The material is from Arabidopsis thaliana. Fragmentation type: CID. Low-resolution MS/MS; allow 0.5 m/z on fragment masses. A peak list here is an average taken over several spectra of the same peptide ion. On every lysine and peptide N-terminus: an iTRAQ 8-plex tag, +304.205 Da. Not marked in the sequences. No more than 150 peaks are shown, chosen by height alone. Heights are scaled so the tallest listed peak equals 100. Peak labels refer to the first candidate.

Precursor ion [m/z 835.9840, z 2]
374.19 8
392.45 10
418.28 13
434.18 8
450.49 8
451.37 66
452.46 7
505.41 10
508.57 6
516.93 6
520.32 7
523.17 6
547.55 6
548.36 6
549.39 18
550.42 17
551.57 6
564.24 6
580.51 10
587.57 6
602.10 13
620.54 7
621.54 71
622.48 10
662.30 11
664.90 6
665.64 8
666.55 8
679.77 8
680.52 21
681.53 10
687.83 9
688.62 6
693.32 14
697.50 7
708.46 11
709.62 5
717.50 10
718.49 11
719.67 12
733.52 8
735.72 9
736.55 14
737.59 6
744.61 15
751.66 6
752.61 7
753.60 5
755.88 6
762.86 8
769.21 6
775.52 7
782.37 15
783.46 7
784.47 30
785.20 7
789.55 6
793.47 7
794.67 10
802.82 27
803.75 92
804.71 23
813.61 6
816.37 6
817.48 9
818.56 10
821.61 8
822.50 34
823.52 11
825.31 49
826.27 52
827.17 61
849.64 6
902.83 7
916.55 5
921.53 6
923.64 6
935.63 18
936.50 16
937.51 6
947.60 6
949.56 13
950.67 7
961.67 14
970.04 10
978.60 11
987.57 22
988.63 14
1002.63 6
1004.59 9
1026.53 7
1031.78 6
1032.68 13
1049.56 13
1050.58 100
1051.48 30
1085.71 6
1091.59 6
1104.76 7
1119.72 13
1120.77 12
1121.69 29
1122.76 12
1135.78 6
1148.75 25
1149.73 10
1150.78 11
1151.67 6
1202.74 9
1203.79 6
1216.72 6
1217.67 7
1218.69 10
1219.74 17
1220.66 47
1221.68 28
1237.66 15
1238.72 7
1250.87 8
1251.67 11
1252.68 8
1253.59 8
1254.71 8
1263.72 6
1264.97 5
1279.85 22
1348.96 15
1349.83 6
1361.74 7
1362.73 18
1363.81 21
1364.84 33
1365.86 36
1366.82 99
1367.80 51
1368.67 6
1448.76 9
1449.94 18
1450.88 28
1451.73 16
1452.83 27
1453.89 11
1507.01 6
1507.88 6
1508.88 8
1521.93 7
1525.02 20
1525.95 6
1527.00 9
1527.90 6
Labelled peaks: b1 (392.45), y1 (451.37), y1 13C (452.46), b2-18 (505.41), y2 (550.42), y2 13C (551.57), b3 (580.51), y3 (621.54), y3 13C (622.48), b4 (693.32), y4-18 (718.49), y4 (736.55), y4 13C (737.59), b5 (822.50), b5 13C (823.52), p-18^2 (827.17), y5 (849.64), b6 (935.63), y6 (978.60), b7-18 (1032.68), b7 (1050.58), b7 13C (1051.48), b8 (1121.69), b8 13C (1122.76), y8 (1148.75), y8 13C (1149.73), b9-18 (1202.74), b9-18 13C (1203.79), b9 (1220.66), b9 13C (1221.68), y9 (1279.85)
Best hit: SMGLELDAVK
How sure: 0.99
Next best: none found
Formula: C59[13C]14H127N17[15N]2O22S
Theoretical neutral mass: 1669.9534 Da
Matched intensity: 32%
Bonds covered: 9 of 9
Source protein: Acetyl-coenzyme A carboxylase carboxyl transferase subunit alpha, chloroplastic (CAC3, Q9LD43)